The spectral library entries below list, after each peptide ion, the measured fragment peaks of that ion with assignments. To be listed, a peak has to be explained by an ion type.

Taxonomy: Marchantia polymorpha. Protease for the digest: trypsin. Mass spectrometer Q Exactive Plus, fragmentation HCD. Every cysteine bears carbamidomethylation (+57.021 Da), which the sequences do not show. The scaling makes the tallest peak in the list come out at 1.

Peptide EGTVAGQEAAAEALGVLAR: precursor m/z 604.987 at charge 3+
102.055[0.196] a1
143.081[0.037] int. AA
157.133[0.049] int. AL-28
173.091[0.047] int. EA-28
175.118[0.112] y1
185.128[0.038] int. AL
186.086[0.037] int. GQ
201.086[0.153] int. EA
229.129[0.034] y2-17
246.155[0.109] y2
270.107[0.052] b3-18
270.180[0.032] int. LGV
272.123[0.096] int. EAA
288.119[0.044] b3
315.128[0.028] int. GQE
342.214[0.040] y3-17
343.159[0.037] int. EAAA
359.238[0.136] y3
369.176[0.099] b4-18
386.164[0.049] int. AGQE
387.182[0.035] b4
440.215[0.089] b5-18
458.306[0.141] y4
515.328[1.000] y5
625.288[0.037] b7-18
628.412[0.327] y6
643.299[0.024] b7
699.448[0.281] y7
754.333[0.079] b8-18
772.343[0.051] b8
825.366[0.068] b9-18
828.491[0.206] y8
843.383[0.058] b9
896.407[0.083] b10-18
899.529[0.137] y9
914.416[0.090] b10
970.563[0.081] y10
985.455[0.060] b11
1041.598[0.043] y11
1114.496[0.045] b12
1185.536[0.037] b13
Certainty: confident

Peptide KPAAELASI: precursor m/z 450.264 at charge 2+
102.055[0.041] immonium E
132.102[0.856] y1
141.102[0.035] int. PA-28
157.133[0.039] int. LA-28
159.076[0.127] int. AS
169.097[0.059] int. PA
185.128[0.041] int. LA
201.123[0.166] y2-18
219.134[1.000] y2
226.155[0.065] b2
240.133[0.076] b5-18^2
272.161[0.095] y3-18
279.181[0.054] b3-18
297.192[0.085] b3
314.170[0.045] int. AEL
368.230[0.054] b4
369.177[0.193] int. PAAE
441.256[0.087] p-18^2
482.260[0.109] int. PAAEL
497.270[0.216] b5
553.298[0.129] int. PAAELA
582.361[0.050] a6
592.344[0.049] b6-18
610.356[0.430] b6
653.397[0.055] a7
663.380[0.082] b7-18
681.393[0.796] b7
750.411[0.220] b8-18
753.412[0.046] y8-18
768.423[0.413] b8
Certainty: confident

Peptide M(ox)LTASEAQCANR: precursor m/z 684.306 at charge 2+
102.055[0.063] immonium E
175.119[0.153] y1
197.128[0.137] b2-64
233.131[1.000] a2
261.126[0.652] b2
344.163[0.123] b3-18
360.197[0.075] y3
362.174[0.254] b3
415.202[0.113] b4-18
520.229[0.257] y4
545.736[0.065] y10-17^2
648.283[0.203] y5
675.298[0.144] p-18^2
719.321[0.254] y6
830.365[0.088] b8-18
935.397[0.460] y8
1006.434[0.489] y9
1089.473[0.118] y10-18
1090.457[0.098] y10-17
1107.482[0.700] y10
Certainty: confident

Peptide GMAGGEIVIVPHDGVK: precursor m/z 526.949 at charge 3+
102.055[0.056] immonium E
104.053[0.048] immonium M
115.050[0.074] int. GG
129.102[0.104] y1-18
130.086[0.076] y1-17
147.112[0.141] y1
161.074[0.806] a2
185.164[0.254] int. IV-28
186.087[0.093] int. AGG
187.071[0.132] int. GE
189.069[0.575] b2
197.128[0.102] int. VP
213.159[0.212] int. IV
235.118[0.054] int. PH
243.133[0.063] int. EI
244.092[0.269] int. GGE
260.105[0.051] b3
300.155[0.099] int. GEI
303.201[0.068] y3
315.129[0.239] int. AGGE
326.673[0.135] y6^2
350.145[0.113] int. PHD
357.175[0.143] int. GGEI
400.218[0.102] y4-18
418.228[0.095] y4
506.235[0.150] int. PHDGV
555.286[0.119] y5
634.329[0.066] y6-18
652.339[1.000] y6
751.406[0.339] y7
864.491[0.385] y8
963.559[0.302] y9
1076.635[0.060] y10
Certainty: confident